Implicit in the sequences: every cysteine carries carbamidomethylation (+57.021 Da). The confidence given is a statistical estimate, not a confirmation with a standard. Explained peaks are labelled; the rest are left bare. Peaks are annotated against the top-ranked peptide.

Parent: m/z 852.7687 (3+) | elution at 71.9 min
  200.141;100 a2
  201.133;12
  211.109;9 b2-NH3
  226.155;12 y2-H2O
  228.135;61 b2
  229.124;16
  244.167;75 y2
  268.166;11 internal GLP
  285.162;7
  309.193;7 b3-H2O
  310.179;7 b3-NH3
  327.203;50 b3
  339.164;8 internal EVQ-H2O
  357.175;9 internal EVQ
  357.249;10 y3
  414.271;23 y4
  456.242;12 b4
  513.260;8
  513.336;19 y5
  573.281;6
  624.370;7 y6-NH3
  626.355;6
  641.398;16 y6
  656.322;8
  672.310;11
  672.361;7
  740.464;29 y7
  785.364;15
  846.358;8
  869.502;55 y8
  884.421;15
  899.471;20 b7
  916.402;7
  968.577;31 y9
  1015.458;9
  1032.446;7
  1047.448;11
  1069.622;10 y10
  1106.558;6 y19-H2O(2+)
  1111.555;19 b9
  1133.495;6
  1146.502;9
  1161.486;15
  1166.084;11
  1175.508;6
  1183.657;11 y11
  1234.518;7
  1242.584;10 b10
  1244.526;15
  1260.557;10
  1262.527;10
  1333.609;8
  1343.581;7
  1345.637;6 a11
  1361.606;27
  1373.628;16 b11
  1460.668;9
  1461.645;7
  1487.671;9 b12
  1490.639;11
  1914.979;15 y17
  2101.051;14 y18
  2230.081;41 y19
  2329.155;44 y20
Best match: NLVEWTRPDMMNTVEVQVGLPK
Posterior probability: 99%
Theoretical neutral mass: 2555.2876 Da; Precursor mass error: -1.3 ppm; Explained intensity: 71%; Order not shown by the fragments: N1-L2, T6-R7, P8-D9, P21-K22

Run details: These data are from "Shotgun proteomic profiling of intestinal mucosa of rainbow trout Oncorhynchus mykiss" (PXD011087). Species sampled: Oncorhynchus mykiss. Experimental condition: material: posterior intestinal mucosa; treatment: Yersinia ruckeri biotype 2 (A7959-11) bath exposure; time: 3 days post exposure; extract: FASP tryptic digest. Proteins were proteolysed with trypsin. Recorded on TripleTOF 5600.